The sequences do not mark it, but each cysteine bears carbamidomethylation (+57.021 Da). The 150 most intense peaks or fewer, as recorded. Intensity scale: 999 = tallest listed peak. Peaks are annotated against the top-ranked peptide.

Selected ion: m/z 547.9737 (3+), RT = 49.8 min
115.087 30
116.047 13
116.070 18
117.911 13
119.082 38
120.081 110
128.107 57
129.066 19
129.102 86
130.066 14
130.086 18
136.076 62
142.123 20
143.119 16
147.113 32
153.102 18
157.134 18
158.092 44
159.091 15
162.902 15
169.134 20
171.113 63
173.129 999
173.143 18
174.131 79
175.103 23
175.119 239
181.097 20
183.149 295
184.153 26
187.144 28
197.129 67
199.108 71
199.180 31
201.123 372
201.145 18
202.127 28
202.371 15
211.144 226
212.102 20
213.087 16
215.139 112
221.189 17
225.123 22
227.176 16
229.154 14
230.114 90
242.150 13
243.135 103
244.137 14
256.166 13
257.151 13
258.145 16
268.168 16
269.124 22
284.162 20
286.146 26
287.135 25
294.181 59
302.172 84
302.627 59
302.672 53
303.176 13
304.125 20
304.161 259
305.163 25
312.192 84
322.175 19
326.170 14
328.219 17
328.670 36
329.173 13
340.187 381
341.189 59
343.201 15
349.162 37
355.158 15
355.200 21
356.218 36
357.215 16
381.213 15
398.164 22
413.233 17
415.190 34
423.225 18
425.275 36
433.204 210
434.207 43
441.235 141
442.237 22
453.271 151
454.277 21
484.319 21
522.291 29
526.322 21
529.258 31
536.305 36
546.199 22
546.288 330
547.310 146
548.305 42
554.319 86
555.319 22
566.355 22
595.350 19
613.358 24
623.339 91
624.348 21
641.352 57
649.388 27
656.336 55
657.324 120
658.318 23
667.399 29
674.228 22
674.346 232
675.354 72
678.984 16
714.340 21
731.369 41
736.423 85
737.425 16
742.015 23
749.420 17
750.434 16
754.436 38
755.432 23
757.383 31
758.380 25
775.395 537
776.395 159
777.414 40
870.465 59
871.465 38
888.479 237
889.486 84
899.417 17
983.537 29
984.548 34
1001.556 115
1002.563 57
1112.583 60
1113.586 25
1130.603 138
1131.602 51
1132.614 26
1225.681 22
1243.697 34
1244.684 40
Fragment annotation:
| m/z | ion |
|---|---|
| 175.119 | y1 |
| 304.161 | y2 |
| 433.204 | y3 |
| 546.288 | y4 |
| 674.346 | y5 |
| 775.395 | y6 |
| 888.479 | y7 |
| 1001.556 | y8 |
| 1130.603 | y9 |
| 1243.697 | y10 |
| 201.123 | b2 |
| 302.172 | b3 |
| 641.352 | b6 |
| 754.436 | b7 |
| 158.092 | y1-NH3 |
| 287.135 | y2-NH3 |
| 415.190 | y3-H2O |
| 529.258 | y4-NH3 |
| 656.336 | y5-H2O |
| 657.324 | y5-NH3 |
| 328.670 | y5-H2O 2+ |
| 757.383 | y6-H2O |
| 870.465 | y7-H2O |
| 1225.681 | y10-H2O |
| 284.162 | b3-H2O |
| 381.213 | b4-H2O |
| 623.339 | b6-H2O |
| 736.423 | b7-H2O |
| 173.129 | a2 |
| 613.358 | a6 |
| 171.113 | TP-CO internal |
| 181.097 | TP-H2O internal |
| 183.149 | PL-CO internal |
| 187.144 | IT-CO internal |
| 197.129 | IT-H2O internal |
| 199.108 | TP internal |
| 199.180 | IL-CO internal |
| 211.144 | PL internal |
| 212.102 | TQ-H2O internal |
| 215.139 | IT internal |
| 225.123 | LE-H2O internal |
| 227.176 | IL internal |
| 230.114 | TQ internal |
| 242.150 | QL internal |
| 243.135 | LE internal |
| 294.181 | ITP-H2O internal |
| 312.192 | ITP internal |
| 322.175 | PLE-H2O internal |
| 340.187 | PLE internal |
| 356.218 | LEI internal |
| 425.275 | ITPL internal |
| 441.235 | TPLE internal |
| 453.271 | PLEI internal |
| 566.355 | PLEIL internal |
| 667.399 | PLEILT internal |
| 174.131 | a2 iso1 |
| 184.153 | PL-CO internal iso1 |
| 202.127 | b2 iso1 |
| 244.137 | LE internal iso1 |
| 303.176 | b3 iso1 |
| 305.163 | y2 iso1 |
| 329.173 | y5-H2O 2+ iso1 |
| 341.189 | PLE internal iso1 |
| 434.207 | y3 iso1 |
| 442.237 | TPLE internal iso1 |
| 454.277 | PLEI internal iso1 |
| 624.348 | b6-H2O iso1 |
| 675.354 | y5 iso1 |
| 737.425 | b7-H2O iso1 |
| 755.432 | b7 iso1 |
| 758.380 | y6-H2O iso1 |
| 776.395 | y6 iso1 |
| 871.465 | y7-H2O iso1 |
| 889.486 | y7 iso1 |
| 1002.563 | y8 iso1 |
| 1131.602 | y9 iso1 |
| 1132.614 | y9 iso2 |
Top hit: SITPLEILTQLEER (near certain)
Modifications: none
Formula: C72H124N18O25
Precursor mass error: +0.5 ppm
Cleavages seen: 12 of 13
From protein: Pre mRNA processing factor 39 (EmuJ_000379000, A0A068XWA5)

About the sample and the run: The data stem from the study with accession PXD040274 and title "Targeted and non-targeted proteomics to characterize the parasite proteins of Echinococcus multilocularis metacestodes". Species: Echinococcus multilocularis. The sample: material: metacestode vesicle tissue; method: nanoLC C18, Q Exactive, data-dependent label-free. Cleavage enzyme: trypsin. Fragmentation | HCD.